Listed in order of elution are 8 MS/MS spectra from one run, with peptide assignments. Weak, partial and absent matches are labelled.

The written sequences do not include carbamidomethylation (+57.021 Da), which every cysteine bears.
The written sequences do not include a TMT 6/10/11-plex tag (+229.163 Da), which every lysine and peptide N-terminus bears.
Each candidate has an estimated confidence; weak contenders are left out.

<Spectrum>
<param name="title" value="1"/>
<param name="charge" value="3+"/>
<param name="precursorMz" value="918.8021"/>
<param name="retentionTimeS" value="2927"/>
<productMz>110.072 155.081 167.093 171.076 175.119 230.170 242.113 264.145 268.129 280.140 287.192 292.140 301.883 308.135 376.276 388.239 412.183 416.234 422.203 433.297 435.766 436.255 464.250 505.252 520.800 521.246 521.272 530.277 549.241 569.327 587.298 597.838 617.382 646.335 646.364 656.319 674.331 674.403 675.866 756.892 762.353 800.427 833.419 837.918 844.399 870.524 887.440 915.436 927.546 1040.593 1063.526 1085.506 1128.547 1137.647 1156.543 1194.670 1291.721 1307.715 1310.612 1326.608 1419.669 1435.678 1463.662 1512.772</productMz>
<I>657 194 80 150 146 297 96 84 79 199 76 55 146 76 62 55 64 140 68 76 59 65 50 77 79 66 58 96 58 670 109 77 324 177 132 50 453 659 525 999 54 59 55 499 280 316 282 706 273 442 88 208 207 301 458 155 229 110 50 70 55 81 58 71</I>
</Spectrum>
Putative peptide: GENGSP(+15.99)GAP(+15.99)GAP(+15.99)GHPGPP(+15.99)GPVGPSGK
ID confidence: likely
Measured neutral mass: 2753.384 Da
Fragment assignments:
376.276  y1
433.297  y2
617.382  y4
674.403  y5
870.524  y7
435.766  y7(2+)
927.546  y8
1040.593  y9
520.800  y9(2+)
1137.647  y10
569.327  y10(2+)
1194.670  y11
597.838  y11(2+)
1291.721  y12
646.364  y12(2+)
287.192  b1
416.234  b2
530.277  b3
587.298  b4
674.331  b5
844.399  b7
915.436  b8
1085.506  b10
1156.543  b11
1326.608  b13
1463.662  b14
656.319  b5-18
388.239  a2
646.335  a5
887.440  a8
1128.547  a11
1435.678  a14
155.081  internal PG
171.076  internal P(+15.99)G
242.113  internal P(+15.99)GA
268.129  internal GPP(+15.99)
292.140  internal GHP
308.135  internal P(+15.99)GH
412.183  internal P(+15.99)GAP(+15.99)G
422.203  internal PGPP(+15.99)G
464.250  internal PP(+15.99)GPV
521.272  internal PP(+15.99)GPVG
549.241  internal P(+15.99)GAP(+15.99)GH
110.072  imm H
230.170  cleaved tag

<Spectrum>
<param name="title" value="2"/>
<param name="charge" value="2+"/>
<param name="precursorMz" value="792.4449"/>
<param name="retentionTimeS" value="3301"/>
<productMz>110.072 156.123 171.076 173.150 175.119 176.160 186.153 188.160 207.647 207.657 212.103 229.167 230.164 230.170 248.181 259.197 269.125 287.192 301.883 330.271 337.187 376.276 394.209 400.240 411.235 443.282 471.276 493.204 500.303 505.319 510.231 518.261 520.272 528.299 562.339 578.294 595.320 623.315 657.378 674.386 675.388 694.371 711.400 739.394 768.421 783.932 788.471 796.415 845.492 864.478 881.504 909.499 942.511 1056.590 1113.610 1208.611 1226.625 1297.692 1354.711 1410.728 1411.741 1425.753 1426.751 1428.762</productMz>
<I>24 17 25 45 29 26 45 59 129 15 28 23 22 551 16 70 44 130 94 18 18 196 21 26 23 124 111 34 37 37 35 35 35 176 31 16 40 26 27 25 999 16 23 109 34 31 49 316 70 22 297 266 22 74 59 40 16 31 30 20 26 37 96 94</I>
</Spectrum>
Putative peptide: GP(+15.99)AGPNGIP(+15.99)GEK
ID confidence: very likely
Mods: oxidation on P2 and oxidation on P9
Share of listed intensity explained: 77%
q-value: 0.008
Measured neutral mass: 1582.875 Da
Residues the ladder does not order: P5-N6
Fragment assignments:
376.276  y1
505.319  y2
562.339  y3
675.388  y4
788.471  y5
845.492  y6
1056.590  y8
1113.610  y9
1297.692  y11
287.192  b1
400.240  b2
471.276  b3
528.299  b4
739.394  b6
796.415  b7
909.499  b8
1208.611  b11
657.378  y4-18
942.511  y7-17
259.197  a1
443.282  a3
500.303  a4
711.400  a6
768.421  a7
881.504  a8
783.932  prec-17(2+)
171.076  internal P(+15.99)G
212.103  internal PN
269.125  internal GPN
510.231  internal P(+15.99)AGPNG
230.170  cleaved tag

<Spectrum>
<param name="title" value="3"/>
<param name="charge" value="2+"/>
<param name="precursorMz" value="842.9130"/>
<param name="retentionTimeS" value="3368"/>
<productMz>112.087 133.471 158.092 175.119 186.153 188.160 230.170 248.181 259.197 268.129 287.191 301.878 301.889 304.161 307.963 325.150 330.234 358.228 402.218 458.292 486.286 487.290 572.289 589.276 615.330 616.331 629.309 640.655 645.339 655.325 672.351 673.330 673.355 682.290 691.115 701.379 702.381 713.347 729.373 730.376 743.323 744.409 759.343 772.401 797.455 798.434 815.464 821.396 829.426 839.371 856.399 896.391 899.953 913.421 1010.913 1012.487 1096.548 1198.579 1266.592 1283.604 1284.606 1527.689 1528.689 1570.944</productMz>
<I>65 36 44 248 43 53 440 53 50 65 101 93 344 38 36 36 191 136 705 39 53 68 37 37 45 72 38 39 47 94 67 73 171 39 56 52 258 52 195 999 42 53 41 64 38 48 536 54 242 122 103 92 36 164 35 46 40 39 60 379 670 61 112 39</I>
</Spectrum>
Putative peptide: GDP(+15.99)GTVGPP(+15.99)GPMGER
ID confidence: likely
Measured neutral mass: 1683.811 Da
Fragment assignments:
175.119  y1
304.161  y2
589.276  y5
759.343  y7
856.399  y8
913.421  y9
1012.487  y10
1283.604  y13
287.191  b1
402.218  b2
572.289  b4
673.330  b5
772.401  b6
829.426  b7
1096.548  b10
158.092  y1-17
839.371  y8-17
896.391  y9-17
655.325  b5-18
259.197  a1
645.339  a5
744.409  a6
268.129  internal GPP(+15.99)
325.150  internal GPP(+15.99)G
112.087  imm R-17
230.170  cleaved tag

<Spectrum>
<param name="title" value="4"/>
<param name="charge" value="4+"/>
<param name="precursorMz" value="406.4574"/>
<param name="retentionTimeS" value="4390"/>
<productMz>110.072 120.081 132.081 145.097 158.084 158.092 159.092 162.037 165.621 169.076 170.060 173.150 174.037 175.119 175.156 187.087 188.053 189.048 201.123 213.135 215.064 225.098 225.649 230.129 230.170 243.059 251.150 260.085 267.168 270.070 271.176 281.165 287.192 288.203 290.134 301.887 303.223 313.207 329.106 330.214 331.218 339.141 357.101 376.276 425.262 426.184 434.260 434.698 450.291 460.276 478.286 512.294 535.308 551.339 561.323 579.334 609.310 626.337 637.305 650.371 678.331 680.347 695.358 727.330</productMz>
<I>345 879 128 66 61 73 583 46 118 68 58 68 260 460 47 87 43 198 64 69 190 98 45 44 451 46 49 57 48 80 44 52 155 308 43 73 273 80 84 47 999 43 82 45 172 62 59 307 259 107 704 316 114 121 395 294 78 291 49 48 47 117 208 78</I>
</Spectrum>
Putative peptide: TFTAWCNSHLR isolated at M+1
ID confidence: very likely
Mods: only the fixed ones
Share of listed intensity explained: 68%
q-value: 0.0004
Measured neutral mass: 1621.800 Da (M+1 peak)
Residues the ladder does not order: W5-C6
Fragment assignments:
175.119  y1
288.203  y2
425.262  y3
213.135  y3(2+)
512.294  y4
626.337  y5
331.218  b1
478.286  b2
579.334  b3
650.371  b4
158.092  y1-17
271.176  y2-17
609.310  y5-17
460.276  b2-18
561.323  b3-18
303.223  a1
450.291  a2
551.339  a3
225.098  internal SH
251.150  internal HL
339.141  internal NSH
110.072  imm H
120.081  imm F
159.092  imm W
230.170  cleaved tag

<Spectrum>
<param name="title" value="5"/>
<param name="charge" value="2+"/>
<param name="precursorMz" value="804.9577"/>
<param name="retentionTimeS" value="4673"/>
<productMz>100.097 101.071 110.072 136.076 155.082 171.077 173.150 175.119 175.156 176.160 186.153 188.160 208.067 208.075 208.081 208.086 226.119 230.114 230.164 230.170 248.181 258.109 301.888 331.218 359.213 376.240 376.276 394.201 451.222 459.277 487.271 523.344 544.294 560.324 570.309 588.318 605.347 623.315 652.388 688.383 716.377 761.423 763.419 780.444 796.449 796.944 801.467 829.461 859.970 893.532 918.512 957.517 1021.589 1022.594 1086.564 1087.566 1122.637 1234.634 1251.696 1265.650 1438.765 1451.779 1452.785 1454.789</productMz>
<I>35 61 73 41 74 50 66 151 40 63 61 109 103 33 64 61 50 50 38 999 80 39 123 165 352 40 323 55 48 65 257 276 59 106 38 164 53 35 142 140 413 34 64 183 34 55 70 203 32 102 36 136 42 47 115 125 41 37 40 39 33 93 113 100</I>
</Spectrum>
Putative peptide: EQTQIQEFK
ID confidence: near certain
Mods: only the fixed ones
Share of listed intensity explained: 68%
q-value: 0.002
Measured neutral mass: 1607.901 Da
Residues the ladder does not order: none
Fragment assignments:
376.276  y1
523.344  y2
652.388  y3
780.444  y4
893.532  y5
1021.589  y6
1122.637  y7
359.213  b1
487.271  b2
588.318  b3
716.377  b4
829.461  b5
957.517  b6
1086.564  b7
763.419  y4-17
570.309  b3-18
331.218  a1
459.277  a2
560.324  a3
688.383  a4
801.467  a5
230.114  internal QT
258.109  internal QE
101.071  imm Q
230.170  cleaved tag
1022.594  y6+i
1087.566  b7+i

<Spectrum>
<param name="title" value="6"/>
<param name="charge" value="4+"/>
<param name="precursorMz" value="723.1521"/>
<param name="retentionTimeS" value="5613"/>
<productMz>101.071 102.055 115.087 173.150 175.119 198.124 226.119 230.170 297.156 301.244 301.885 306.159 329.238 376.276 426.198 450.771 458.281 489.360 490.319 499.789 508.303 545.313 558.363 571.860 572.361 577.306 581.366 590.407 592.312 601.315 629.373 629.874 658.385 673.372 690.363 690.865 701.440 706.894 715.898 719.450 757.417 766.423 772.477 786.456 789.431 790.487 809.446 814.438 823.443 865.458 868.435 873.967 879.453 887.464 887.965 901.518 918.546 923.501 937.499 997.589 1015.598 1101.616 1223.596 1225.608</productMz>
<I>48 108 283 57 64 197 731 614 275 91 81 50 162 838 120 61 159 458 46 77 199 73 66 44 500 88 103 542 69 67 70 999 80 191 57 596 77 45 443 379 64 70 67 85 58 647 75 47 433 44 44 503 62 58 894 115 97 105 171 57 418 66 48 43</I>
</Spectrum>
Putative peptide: VESQLKDGDTNEVPQAETLK isolated at M+1
ID confidence: near certain
Mods: only the fixed ones
Share of listed intensity explained: 79%
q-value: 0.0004
Measured neutral mass: 2888.579 Da (M+1 peak)
Residues the ladder does not order: none
Fragment assignments:
376.276  y1
489.360  y2
590.407  y3
719.450  y4
790.487  y5
918.546  y6
1015.598  y7
508.303  y7(2+)
329.238  b1
458.281  b2
545.313  b3
673.372  b4
786.456  b5
572.361  b6(2+)
629.874  b7(2+)
658.385  b8(2+)
715.898  b9(2+)
766.423  b10(2+)
823.443  b11(2+)
887.965  b12(2+)
937.499  b13(2+)
701.440  y4-18
772.477  y5-18
901.518  y6-17
450.771  y6-18(2+)
997.589  y7-18
499.789  y7-17(2+)
706.894  b9-18(2+)
757.417  b10-18(2+)
814.438  b11-18(2+)
879.453  b12-17(2+)
301.244  a1
198.124  internal PQ-28
226.119  internal PQ
297.156  internal PQA
426.198  internal PQAE
101.071  imm Q
102.055  imm E
230.170  cleaved tag

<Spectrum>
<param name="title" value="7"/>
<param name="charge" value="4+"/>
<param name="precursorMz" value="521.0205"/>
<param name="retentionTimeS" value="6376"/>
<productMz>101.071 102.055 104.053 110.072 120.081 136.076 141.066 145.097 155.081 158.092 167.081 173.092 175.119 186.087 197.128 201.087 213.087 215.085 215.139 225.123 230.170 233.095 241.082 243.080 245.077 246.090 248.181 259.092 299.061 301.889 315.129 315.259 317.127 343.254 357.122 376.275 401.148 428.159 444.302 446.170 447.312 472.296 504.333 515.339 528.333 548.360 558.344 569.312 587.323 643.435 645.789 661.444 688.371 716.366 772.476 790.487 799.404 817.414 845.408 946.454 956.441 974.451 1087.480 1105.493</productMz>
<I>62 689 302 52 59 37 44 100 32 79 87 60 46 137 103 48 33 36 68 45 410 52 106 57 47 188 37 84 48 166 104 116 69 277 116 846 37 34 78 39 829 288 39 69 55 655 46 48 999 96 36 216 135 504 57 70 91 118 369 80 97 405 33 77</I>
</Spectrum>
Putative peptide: LEDEEEMNAELTAK isolated at M+1
ID confidence: near certain
Mods: only the fixed ones
Share of listed intensity explained: 87%
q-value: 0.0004
Measured neutral mass: 2080.053 Da (M+1 peak)
Residues the ladder does not order: N8-A9
Fragment assignments:
376.275  y1
447.312  y2
548.360  y3
661.444  y4
790.487  y5
343.254  b1
472.296  b2
587.323  b3
716.366  b4
845.408  b5
974.451  b6
1105.493  b7
643.435  y4-18
772.476  y5-18
569.312  b3-18
956.441  b6-18
1087.480  b7-18
315.259  a1
444.302  a2
688.371  a4
817.414  a5
946.454  a6
145.097  internal TA-28
155.081  internal TA-18
158.092  internal NA-28
173.092  internal TA
186.087  internal NA
197.128  internal LT-18
201.087  internal AE
215.139  internal LT
241.082  internal EE-18
245.077  internal ED
246.090  internal MN
259.092  internal EE
315.129  internal NAE
317.127  internal MNA
446.170  internal EMNA
102.055  imm E
104.053  imm M
230.170  cleaved tag

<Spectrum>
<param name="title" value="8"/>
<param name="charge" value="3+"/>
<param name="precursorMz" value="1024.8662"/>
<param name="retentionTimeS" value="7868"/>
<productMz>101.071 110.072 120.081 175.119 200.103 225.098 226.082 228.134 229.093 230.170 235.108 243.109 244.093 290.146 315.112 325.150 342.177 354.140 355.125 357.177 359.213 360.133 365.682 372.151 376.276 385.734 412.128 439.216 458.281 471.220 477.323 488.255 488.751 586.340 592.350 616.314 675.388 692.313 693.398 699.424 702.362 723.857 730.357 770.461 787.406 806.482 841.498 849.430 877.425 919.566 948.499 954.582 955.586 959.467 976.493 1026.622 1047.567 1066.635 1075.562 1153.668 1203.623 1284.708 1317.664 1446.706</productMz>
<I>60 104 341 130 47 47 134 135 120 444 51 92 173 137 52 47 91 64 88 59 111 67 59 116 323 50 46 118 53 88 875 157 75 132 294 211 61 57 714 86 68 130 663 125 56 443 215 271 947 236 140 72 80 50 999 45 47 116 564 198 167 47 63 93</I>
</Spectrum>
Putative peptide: EEQNFVVQNEINNMSFLITDTK isolated at M+1
ID confidence: near certain
Mods: only the fixed ones
Share of listed intensity explained: 83%
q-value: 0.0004
Measured neutral mass: 3071.577 Da (M+1 peak)
Residues the ladder does not order: I11-N13
Fragment assignments:
376.276  y1
477.323  y2
592.350  y3
693.398  y4
806.482  y5
919.566  y6
1066.635  y7
1153.668  y8
1284.708  y9
359.213  b1
488.255  b2
616.314  b3
730.357  b4
877.425  b5
976.493  b6
1075.562  b7
1203.623  b8
1317.664  b9
1446.706  b10
675.388  y4-18
959.467  b6-17
702.362  a4
849.430  a5
948.499  a6
1047.567  a7
226.082  internal NE-18
228.134  internal VQ
229.093  internal NN
235.108  internal SF
243.109  internal QN
244.093  internal NE
342.177  internal VQN
354.140  internal EQN-18
357.177  internal NEI
360.133  internal NNM
372.151  internal EQN
471.220  internal VQNE
101.071  imm Q
120.081  imm F
230.170  cleaved tag

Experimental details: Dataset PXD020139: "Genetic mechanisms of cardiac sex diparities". Biological source: Mus musculus. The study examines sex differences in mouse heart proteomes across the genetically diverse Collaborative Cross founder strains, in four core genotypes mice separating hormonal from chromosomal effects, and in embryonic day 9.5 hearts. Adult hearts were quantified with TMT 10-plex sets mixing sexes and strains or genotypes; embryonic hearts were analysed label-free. Hearts lysed with or without subcellular fractionation, reduced (TCEP), alkylated (CAM), methanol/chloroform precipitated, trypsin digested, TMT 10-plex labelled (adult) or label-free (e9.5), StageTip or high-pH reversed-phase fractionated into 10 fractions, LC-MS/MS on Q Exactive HF. The protease here was trypsin. Peptides were fragmented with HCD and the spectra were recorded on Q Exactive HF.